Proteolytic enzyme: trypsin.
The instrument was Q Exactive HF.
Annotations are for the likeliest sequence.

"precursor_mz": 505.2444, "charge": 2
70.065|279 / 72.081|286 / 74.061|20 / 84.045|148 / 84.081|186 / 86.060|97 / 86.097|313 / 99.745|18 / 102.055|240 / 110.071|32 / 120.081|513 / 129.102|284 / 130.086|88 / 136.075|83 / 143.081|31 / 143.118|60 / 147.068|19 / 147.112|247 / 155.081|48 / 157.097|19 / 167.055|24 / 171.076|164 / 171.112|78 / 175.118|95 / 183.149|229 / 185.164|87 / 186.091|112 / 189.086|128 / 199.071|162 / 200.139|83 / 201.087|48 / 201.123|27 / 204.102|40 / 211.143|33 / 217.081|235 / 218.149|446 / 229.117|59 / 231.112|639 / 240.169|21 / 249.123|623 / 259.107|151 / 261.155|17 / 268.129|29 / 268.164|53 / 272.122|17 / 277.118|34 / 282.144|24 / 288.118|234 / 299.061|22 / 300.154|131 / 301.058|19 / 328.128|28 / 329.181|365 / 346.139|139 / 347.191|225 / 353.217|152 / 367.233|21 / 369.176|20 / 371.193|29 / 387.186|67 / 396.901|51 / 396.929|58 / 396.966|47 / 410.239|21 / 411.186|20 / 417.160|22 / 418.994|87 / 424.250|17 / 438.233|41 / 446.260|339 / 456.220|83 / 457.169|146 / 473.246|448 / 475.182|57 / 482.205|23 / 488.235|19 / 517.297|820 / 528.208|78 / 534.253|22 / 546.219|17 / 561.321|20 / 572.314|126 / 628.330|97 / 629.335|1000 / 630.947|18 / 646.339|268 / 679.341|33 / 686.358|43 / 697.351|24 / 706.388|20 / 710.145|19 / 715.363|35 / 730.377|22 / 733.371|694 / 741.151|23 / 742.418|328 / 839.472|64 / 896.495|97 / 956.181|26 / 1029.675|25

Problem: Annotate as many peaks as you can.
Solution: 147.112 is y1; 218.149 is y2; 347.191 is y3; 446.260 is y4; 517.297 is y5; 646.339 is y6; 733.371 is y7; 277.118 is b2; 129.102 is y1-H2O; 130.086 is y1-NH3; 200.139 is y2-H2O; 201.123 is y2-NH3; 329.181 is y3-H2O; 628.330 is y6-H2O; 715.363 is y7-H2O; 259.107 is b2-H2O; 346.139 is b3-H2O; 475.182 is b4-H2O; 546.219 is b5-H2O; 102.055 is a1; 249.123 is a2; 143.118 is internal AV-CO; 171.112 is internal AV; 189.086 is internal SE-CO; 199.071 is internal SE-H2O; 201.087 is internal EA; 217.081 is internal SE; 229.117 is internal VE; 282.144 is internal EAV-H2O; 288.118 is internal SEA; 300.154 is internal EAV; 371.193 is internal AVEA; 387.186 is internal SEAV; 72.081 is V immonium; 84.045 is E-H2O immonium; 84.081 is K-NH3 immonium; 120.081 is F immonium

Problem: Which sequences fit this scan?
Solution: EFSEAVEAK [high]

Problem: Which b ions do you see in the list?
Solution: b2.